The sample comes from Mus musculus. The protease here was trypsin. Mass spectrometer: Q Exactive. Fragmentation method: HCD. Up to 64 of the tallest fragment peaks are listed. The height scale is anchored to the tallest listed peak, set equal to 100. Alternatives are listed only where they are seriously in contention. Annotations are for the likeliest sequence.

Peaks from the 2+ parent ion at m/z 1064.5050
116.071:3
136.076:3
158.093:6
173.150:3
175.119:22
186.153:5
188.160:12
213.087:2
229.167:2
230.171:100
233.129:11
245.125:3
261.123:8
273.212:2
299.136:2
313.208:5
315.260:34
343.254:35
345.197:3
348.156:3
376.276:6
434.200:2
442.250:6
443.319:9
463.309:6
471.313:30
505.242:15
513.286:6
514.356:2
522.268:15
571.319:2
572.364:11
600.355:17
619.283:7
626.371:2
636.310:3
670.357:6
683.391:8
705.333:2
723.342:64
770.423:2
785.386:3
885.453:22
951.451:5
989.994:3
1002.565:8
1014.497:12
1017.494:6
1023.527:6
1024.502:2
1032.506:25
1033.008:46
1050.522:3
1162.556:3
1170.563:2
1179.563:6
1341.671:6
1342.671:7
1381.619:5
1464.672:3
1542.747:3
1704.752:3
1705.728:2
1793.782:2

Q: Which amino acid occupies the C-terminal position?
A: Arginine, R.

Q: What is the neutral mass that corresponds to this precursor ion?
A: The m/z less the proton mass (1.00728), all multiplied by 2, is 2126.995 Da.

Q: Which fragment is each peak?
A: 175.12 y1 +R | 522.27 y4 +PYS | 636.31 y5 +N | 723.34 y6 +S | 951.45 y8 +LD | 1050.52 y9 +V | 1179.56 y10 +E | 1381.62 y12 +SD | 343.25 b1 +(tmt)-I | 471.31 b2 +Q | 600.36 b3 +E | 158.09 y1-NH3 | 245.13 y2-NH3 | 505.24 y4-NH3 | 619.28 y5-NH3 | 705.33 y6-H2O | 1032.51 y9-H2O | 683.39 b4-CH4SO | 770.42 b5-CH4SO | 885.45 b6-CH4SO | 1014.50 b7-CH4SO | 1341.67 b10-CH4SO | 1542.75 b12-CH4SO | 315.26 a1 | 443.32 a2 | 572.36 a3 | 233.13 internal-PY-CO | 261.12 internal-PY | 299.14 internal-SNP | 348.16 internal-PYS | 136.08 immonium Y | 230.17 whole tag | 1342.67 b10-CH4SO isotope

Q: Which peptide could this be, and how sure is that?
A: (tmt)-IQEM(ox)SDEVLDSNPYSR, near certain, 99%